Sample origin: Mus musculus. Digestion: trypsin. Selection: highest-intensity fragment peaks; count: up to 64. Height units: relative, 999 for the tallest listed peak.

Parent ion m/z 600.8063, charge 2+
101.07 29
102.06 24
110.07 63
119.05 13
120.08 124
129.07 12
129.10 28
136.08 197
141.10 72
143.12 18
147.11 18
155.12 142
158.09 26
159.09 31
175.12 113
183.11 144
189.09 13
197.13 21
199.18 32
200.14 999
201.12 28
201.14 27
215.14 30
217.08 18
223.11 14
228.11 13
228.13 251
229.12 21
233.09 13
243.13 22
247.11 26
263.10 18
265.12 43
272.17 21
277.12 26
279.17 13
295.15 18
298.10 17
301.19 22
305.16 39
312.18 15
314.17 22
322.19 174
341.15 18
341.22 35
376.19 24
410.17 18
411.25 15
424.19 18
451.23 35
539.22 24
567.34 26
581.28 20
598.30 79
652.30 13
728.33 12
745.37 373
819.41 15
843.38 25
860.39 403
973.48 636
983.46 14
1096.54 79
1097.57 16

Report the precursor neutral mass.
That works out to 1199.598 Da: (m/z − 1.00728) × 2.

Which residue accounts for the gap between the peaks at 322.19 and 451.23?
The gap is 129.04, which matches glutamate (E), residue mass 129.04.

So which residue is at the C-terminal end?
R, arginine.

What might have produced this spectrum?
NIIDFFEFR
Confidence: 0.99

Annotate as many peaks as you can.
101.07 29 ?
102.06 24 imm E
110.07 63 ?
119.05 13 ?
120.08 124 imm F
129.07 12 ?
129.10 28 ?
136.08 197 ?
141.10 72 ?
143.12 18 ?
147.11 18 ?
155.12 142 ?
158.09 26 y1-NH3
159.09 31 ?
175.12 113 y1
183.11 144 ?
189.09 13 ?
197.13 21 ?
199.18 32 ?
200.14 999 a2
201.12 28 int(ID-CO)
201.14 27 ?
215.14 30 ?
217.08 18 ?
223.11 14 ?
228.11 13 ?
228.13 251 b2
229.12 21 int(ID)
233.09 13 ?
243.13 22 ?
247.11 26 ?
263.10 18 int(DF)
265.12 43 ?
272.17 21 ?
277.12 26 int(FE)
279.17 13 ?
295.15 18 int(FF)
298.10 17 ?
301.19 22 ?
305.16 39 y2-NH3
312.18 15 ?
314.17 22 ?
322.19 174 y2
341.15 18 ?
341.22 35 b3
376.19 24 int(IDF)
410.17 18 int(DFF)
411.25 15 ?
424.19 18 int(FFE)
451.23 35 y3
539.22 24 ?
567.34 26 ?
581.28 20 y4-NH3
598.30 79 y4
652.30 13 ?
728.33 12 ?
745.37 373 y5
819.41 15 ?
843.38 25 ?
860.39 403 y6
973.48 636 y7
983.46 14 ?
1096.54 79 ?
1097.57 16 ?

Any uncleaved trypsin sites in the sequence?
Missed cleavages: none.

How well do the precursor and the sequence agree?
We calculate m/z 600.8060, so the error is +0.4 ppm.